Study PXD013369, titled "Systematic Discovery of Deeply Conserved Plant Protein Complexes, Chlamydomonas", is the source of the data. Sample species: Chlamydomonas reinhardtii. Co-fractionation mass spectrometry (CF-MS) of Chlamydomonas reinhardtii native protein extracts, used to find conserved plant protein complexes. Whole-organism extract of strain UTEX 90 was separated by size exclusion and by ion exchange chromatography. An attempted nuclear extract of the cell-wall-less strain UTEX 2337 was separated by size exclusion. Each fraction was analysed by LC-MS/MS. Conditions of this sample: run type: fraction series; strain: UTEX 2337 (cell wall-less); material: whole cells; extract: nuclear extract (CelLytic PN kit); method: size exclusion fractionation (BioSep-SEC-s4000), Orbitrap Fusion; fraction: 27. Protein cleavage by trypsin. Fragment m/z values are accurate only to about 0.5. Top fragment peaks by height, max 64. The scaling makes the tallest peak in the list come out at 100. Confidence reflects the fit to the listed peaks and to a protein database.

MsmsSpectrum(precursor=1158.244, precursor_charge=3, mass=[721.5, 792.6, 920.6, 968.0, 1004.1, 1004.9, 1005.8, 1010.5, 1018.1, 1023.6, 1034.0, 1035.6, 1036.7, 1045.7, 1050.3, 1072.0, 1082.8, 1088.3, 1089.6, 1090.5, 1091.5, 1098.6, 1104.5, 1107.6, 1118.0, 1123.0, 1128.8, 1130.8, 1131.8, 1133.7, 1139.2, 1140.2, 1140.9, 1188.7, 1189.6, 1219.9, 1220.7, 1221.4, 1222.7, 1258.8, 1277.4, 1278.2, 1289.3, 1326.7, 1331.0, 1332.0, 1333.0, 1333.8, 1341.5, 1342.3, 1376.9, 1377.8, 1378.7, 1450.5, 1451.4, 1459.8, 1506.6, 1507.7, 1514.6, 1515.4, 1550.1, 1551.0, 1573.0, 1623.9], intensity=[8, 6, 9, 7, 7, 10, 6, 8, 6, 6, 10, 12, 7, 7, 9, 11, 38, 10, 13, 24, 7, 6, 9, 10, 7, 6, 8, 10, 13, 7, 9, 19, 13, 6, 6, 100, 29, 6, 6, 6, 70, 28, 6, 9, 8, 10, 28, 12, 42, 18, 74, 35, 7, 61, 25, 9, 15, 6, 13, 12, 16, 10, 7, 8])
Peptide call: NIFAQFAQDPQSQLAQLIAMEHMFAVAAPER
Match confidence: high
Other possibilities: n/a
Calculated mass: 3471.7068 Da; Matched intensity: 47%; Bond coverage: 9 of 30; Taxon: Chlamydomonas reinhardtii; Neutral mass: 3471.710 Da; Residues whose order the peaks leave open: N1-I2, P10-I18, A19-R31
Assignments: y22(2+) 1219.9, y25(2+) 1376.9, y23(2+) 1277.4, y26(2+) 1450.5, y24(2+) 1341.5, y29(3+) 1082.8, y28(2+) 1550.1, y27(2+) 1514.6, b9 1035.6, b19-H2O(2+) or y28(3+) 1034.0, a10 1104.5, y13 1459.8, b8 920.6, b6 721.5, b9 iso1 1036.7, b7 792.6